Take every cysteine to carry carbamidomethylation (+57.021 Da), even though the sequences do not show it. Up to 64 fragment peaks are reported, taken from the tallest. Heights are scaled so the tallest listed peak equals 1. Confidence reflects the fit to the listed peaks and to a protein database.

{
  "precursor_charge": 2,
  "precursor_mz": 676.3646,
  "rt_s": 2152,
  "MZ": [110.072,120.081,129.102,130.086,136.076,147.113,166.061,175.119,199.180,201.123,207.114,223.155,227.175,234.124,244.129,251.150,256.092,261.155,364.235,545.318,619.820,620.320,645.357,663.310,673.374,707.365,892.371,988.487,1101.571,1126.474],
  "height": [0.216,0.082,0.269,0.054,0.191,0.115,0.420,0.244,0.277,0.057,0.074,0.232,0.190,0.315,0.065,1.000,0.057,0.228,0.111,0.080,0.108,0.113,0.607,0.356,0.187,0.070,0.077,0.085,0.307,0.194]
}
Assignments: {"b2": 251.150, "y6": 645.357, "y10": 1101.571, "y1-18": 129.102, "a2": 223.155, "y2": 261.155, "H immonium": 110.072, "y1": 147.113, "y11(2+) iso1": 620.320, "b3": 364.235, "y11(2+)": 619.820, "y9": 988.487, "b6": 707.365, "y2-17": 244.129, "internal SI": 201.123, "y1-17": 130.086}
Match: IHIDIDPSSINK (confidence 99%)
Calculated monoisotopic mass: 1350.7143 Da
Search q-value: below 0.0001
Source protein: Acetolactate synthase (CCNA_02185, A0A0H3CA17)
Species: Caulobacter vibrioides
Observed mass: 1350.715 Da

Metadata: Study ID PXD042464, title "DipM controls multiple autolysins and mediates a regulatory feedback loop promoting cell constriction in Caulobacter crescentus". Sampled organism(s): Caulobacter vibrioides. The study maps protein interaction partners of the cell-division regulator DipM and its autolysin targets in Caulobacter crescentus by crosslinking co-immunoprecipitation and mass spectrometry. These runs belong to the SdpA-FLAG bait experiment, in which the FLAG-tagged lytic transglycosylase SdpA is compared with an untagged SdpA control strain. The sample: strain: NA1000 derivative; material: cells; extract: anti-FLAG co-immunoprecipitation after formaldehyde crosslinking. Digestion of the proteins employed trypsin. Instrument used: Q Exactive Plus. Fragmentation used: HCD.